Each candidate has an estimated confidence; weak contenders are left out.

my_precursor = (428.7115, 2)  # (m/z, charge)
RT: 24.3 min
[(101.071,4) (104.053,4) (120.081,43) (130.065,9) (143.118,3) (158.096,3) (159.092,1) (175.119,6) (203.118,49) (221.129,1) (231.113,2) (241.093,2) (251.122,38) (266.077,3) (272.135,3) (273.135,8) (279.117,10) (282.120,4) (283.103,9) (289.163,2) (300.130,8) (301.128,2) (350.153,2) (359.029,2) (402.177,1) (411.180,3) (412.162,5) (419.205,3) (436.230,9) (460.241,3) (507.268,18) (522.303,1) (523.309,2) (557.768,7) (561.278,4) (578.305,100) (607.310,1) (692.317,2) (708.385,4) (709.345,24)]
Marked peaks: imm. M 104.053, imm. F 120.081, y1 175.119, a2 251.122, y2-NH3 272.135, b2 279.117, y2 289.163, b3 350.153, y3-NH3 419.205, y3 436.230, y4 507.268, y5-NH3 561.278, y5 578.305, y6-NH3 692.317, y6 709.345
Ranked matches:
- FMAAFNR, probability 99%
Modifications: none
Elemental formula: C39H57N11O9S
Precursor error: +2.7 ppm
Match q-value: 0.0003
Protein: Dipeptidyl carboxypeptidase (Celly_2846, F0RBL3)
Organism: Cellulophaga lytica
Neutral mass: 855.408 Da
Peptide ends: one end was not made by the enzyme

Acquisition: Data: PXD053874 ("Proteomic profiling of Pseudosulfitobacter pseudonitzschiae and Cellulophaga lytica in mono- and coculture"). Organisms in this study: Cellulophaga lytica and Pseudosulfitobacter pseudonitzschiae. Experimental condition: material: cells from agar colonies; medium: RMAR agar (1.2% agar). Digestion enzyme: trypsin. Instrument used: Orbitrap Exploris 480. Fragmentation used: HCD.